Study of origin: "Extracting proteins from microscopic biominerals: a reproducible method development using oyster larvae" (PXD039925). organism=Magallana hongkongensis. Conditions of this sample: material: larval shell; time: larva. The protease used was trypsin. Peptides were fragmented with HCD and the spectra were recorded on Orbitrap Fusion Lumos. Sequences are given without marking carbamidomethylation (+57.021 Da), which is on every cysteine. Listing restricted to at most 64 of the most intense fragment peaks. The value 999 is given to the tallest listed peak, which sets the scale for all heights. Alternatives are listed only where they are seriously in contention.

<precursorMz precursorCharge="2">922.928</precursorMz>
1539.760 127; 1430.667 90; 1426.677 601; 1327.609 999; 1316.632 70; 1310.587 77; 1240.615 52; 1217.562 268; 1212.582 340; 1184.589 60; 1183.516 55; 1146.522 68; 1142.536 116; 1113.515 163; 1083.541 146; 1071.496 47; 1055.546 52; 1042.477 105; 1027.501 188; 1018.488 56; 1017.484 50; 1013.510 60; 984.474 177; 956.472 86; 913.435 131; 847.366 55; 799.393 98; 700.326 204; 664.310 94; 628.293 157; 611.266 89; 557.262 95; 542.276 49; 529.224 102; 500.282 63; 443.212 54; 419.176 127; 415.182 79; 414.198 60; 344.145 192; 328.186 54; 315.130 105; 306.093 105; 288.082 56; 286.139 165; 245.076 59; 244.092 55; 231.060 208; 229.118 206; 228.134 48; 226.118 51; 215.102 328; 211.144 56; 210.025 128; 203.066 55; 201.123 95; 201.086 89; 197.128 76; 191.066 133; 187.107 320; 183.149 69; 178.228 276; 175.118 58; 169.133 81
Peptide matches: {"DVAENVAERVEDVIDDG": "99%"}
Matched intensity: 73%; Bond coverage: 14 of 16; Specificity: one end was not made by the enzyme; Residues the ladder does not order: D1-V2, D16-G17
Ion assignments: 1327.61 (b12+) | 1426.68 (b13+) | 1212.58 (b11+) | 215.10 (b2+) | 187.11 (a2+) | 1217.56 (y11+) | 231.06 (internal DD) | 229.12 (internal VE) | 344.15 (internal VED) | 984.47 (b9+) | 286.14 (b3+) | 628.29 (b6+) | 1083.54 (b10+) | 191.07 (y2+) | 419.18 (y4+) | 1539.76 (b14+) | 306.09 (y3+) | 315.13 (internal AEN) | 529.22 (b5+) | 201.12 (internal VE-CO) | 664.31 (b12++) | 1430.67 (y13+) | 611.27 (b6-NH3+) | 201.09 (internal AE) | 956.47 (a9+) | 415.18 (b4+) | 1310.59 (b12-NH3+) | 1316.63 (y12+) | 1146.52 (y10+) | 414.20 (internal VAEN) | 1184.59 (a11+) | 245.08 (internal ED) | 1018.49 (y9+ M+1) | 288.08 (y3-H2O+) | 244.09 (internal EN) | 203.07 (internal DD-CO) | 328.19 (internal DVI) | 443.21 (internal VEDV) | 1055.55 (a10+) | 1017.48 (y9+) | 542.28 (b10++)